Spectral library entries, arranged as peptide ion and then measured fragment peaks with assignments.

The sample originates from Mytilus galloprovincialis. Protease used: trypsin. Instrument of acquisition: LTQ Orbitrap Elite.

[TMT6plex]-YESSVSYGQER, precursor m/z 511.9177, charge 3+
101.071|63 (imm. Q)
102.055|80 (imm. E)
116.070|35
119.049|43
136.076|886 (imm. Y)
158.092|148 (y1-NH3)
159.113|65 (SV-CO internal)
169.060|35
175.119|426 (y1)
178.086|49
186.087|107 (GQ internal)
187.108|31 (SV internal)
216.098|123
223.108|467 (SY-CO internal)
226.119|34
230.170|492 (cleaved tag)
251.103|100 (SY internal)
251.248|267
253.241|209
253.254|198
255.248|225
255.261|197
257.255|165
257.267|180
261.269|204
269.124|144
287.135|115 (y2-NH3)
304.162|87 (y2)
315.130|44 (GQE internal)
325.151|56
349.151|49 (YGQ internal)
365.239|184 (a1)
376.276|60
380.157|31
393.233|507 (b1)
397.182|56
398.167|40
415.194|37 (y3-NH3)
432.220|55 (y3)
437.178|51
455.187|128
472.216|65 (y4-NH3)
489.242|985 (y4)
494.282|164 (a2)
522.275|685 (b2)
581.313|238 (a3)
591.297|301 (b3-H2O)
609.308|771 (b3)
635.281|40 (y5-NH3)
650.337|86
652.305|484 (y5)
666.329|31
668.345|635 (a4)
678.330|540 (b4-H2O)
696.340|832 (b4)
709.406|44
721.325|51 (y6-H2O)
722.312|45 (y6-NH3)
739.337|1000 (y6)
749.403|35
767.413|154 (a5)
795.410|92 (b5)
854.446|38
864.427|143 (b6-H2O)
Reliability: 0.99

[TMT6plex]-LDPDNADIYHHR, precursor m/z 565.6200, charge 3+
110.071|459 (imm. H)
136.076|192 (imm. Y)
156.076|32
158.093|57 (y1-NH3)
175.119|386 (y1)
188.159|31
201.123|45
213.087|67 (DP internal)
223.155|34
230.170|319 (cleaved tag)
251.248|199
252.146|71
253.241|216
253.254|179
255.261|193
257.255|200
257.268|175
261.268|197
275.125|93 (HH internal)
276.167|141
277.141|37
295.151|151 (y2-NH3)
301.129|63 (YH internal)
312.178|245 (y2)
315.259|87 (a1)
327.129|42 (PDN internal)
343.254|138 (b1)
358.228|63
359.212|48
360.280|30
371.166|32
376.274|64
386.295|43
432.209|87 (y3-NH3)
449.236|221 (y3)
458.281|1000 (b2)
474.233|65
487.271|162
555.282|51
555.332|56 (b3)
595.273|37 (y4-NH3)
598.374|33
612.300|225 (y4)
655.345|53
669.362|34
670.360|533 (b4)
683.340|132 (b10-H2O²⁺)
687.385|33
691.423|33
725.386|98 (y5)
730.421|30
762.451|43
784.405|164 (b5)
802.415|179
823.379|30 (y6-NH3)
840.411|151 (y6)
915.491|39
921.421|33
953.432|36 (b7-NH3)
970.471|125 (b7)
1006.473|31
1081.396|35
1409.073|33
1615.873|31
Reliability: 0.99

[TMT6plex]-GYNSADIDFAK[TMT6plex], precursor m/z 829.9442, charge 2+
110.071|85
120.081|34 (imm. F)
132.142|23
136.076|116 (imm. Y)
173.150|40
186.153|58
188.160|94
229.118|31
230.170|700 (cleaved tag)
248.181|21
253.242|1000
253.255|781
255.261|853
257.255|701
257.268|670
259.197|55 (a1)
259.262|887
261.269|861
274.103|22 (SAD internal)
287.192|188 (b1)
330.271|24
344.145|20 (DID internal)
351.312|52
371.119|21
376.276|225 (y1)
388.146|36 (NSAD internal)
414.290|29
422.261|187 (a2)
447.313|104 (y2)
450.255|134 (b2)
467.283|20
473.326|24
519.275|26
536.302|76 (a3)
564.299|155 (b3)
577.353|36 (y3-NH3)
594.381|233 (y3)
623.335|109 (a4)
651.330|118 (b4)
694.372|62 (a5)
709.408|103 (y4)
722.365|53 (b5)
747.456|34
765.409|70
820.359|26
822.488|85 (y5)
837.395|487 (b6)
876.497|62
922.471|24
937.507|49
950.479|61 (b7)
993.509|21
1047.477|27
1048.467|29
1064.488|24
1065.505|290 (b8)
1184.560|42
1283.595|24
1326.489|21
1429.681|27
1500.722|42
1501.752|51
1502.737|33
1503.726|65
Reliability: 0.99